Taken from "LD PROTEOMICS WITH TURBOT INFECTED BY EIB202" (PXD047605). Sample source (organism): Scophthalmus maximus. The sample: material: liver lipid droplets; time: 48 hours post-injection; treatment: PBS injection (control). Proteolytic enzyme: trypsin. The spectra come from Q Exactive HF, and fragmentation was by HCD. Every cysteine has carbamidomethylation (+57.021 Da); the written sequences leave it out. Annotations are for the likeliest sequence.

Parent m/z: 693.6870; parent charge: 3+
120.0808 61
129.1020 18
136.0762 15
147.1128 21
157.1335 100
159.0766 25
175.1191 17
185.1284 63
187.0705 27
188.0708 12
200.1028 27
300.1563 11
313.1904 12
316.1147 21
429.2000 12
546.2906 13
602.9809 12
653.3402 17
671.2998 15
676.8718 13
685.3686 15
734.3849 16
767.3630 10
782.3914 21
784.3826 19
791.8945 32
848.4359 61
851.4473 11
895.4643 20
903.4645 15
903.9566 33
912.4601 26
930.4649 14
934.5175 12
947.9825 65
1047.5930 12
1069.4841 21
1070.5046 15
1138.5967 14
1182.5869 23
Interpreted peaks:
m/z 120.0808: immonium F
m/z 187.0705: b2
m/z 159.0766: a2
m/z 1182.5869: y10
m/z 147.1128: y1
m/z 316.1147: b3
m/z 1069.4841: y9
m/z 784.3826: b7
m/z 129.1020: y1-H2O
m/z 671.2998: b6
m/z 546.2906: y5
m/z 429.2000: b4
m/z 767.3630: b7-NH3
ID: DAELQNLLLDNFFNDAVK, probability 99%
Mods: none | Calculated mass: 2078.0320 Da | Mass error: +3.4 ppm | Intensity explained: 30% | Cleavages seen: 9 of 17 | Taxon: Scophthalmus maximus | Neutral mass: 2078.039 Da